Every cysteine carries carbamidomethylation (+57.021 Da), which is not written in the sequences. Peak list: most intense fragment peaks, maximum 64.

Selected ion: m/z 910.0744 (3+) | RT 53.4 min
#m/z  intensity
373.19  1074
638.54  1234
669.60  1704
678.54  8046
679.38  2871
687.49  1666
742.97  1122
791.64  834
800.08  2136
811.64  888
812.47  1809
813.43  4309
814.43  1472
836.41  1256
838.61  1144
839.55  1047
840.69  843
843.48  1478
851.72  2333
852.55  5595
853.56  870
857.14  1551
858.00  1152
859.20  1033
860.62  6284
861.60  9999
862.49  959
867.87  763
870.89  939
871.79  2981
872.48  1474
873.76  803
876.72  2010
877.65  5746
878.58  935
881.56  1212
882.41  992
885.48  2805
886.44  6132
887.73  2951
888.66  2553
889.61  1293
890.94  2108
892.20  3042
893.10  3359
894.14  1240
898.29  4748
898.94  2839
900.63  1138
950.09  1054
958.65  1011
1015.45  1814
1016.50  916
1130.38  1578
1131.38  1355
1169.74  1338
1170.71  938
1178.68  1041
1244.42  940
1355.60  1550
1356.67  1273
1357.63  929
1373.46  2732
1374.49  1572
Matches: {"ITNHEDGS[Phospho]PVNEPNETTPLTEPEK": "70%", "IT[Phospho]NHEDGSPVNEPNETTPLTEPEK": "20%"}
Positional isomers that this scan does not fully resolve.
Protein match: Neural cell adhesion molecule 2 (Ncam2, O35136) | Location: 779-802 | Species: Mus musculus
Peak identities for the leading candidate:
y12(2+): 678.54
prec-H3PO4(3+): 877.65
y16(2+): 898.29
y7: 813.43
b16-H2O(2+): 898.94
b12: 1373.46
y14(2+): 800.08
y9: 1015.45
b12(2+): 687.49
b10: 1130.38
b12+i: 1374.49
b15(2+): 857.14
y12: 1355.60
y23(3+): 872.48
y7+i: 814.43
b10+i: 1131.38
y12+i: 1356.67
b8-H3PO4: 836.41
b12-H3PO4(2+): 638.54
y13(2+): 742.97
y3: 373.19
b21(2+): 1178.68
b17(2+): 958.65
b11: 1244.42
y9+i: 1016.50

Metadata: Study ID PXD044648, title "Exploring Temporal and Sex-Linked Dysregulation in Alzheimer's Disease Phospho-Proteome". The specimen is from Mus musculus. The sample: material: hippocampus; time: 9 months of age; extract: TiO2-enriched phosphopeptides. Proteolysis was carried out with trypsin. Setup: LTQ Orbitrap Elite, CID. Fragment tolerance: 0.5 m/z.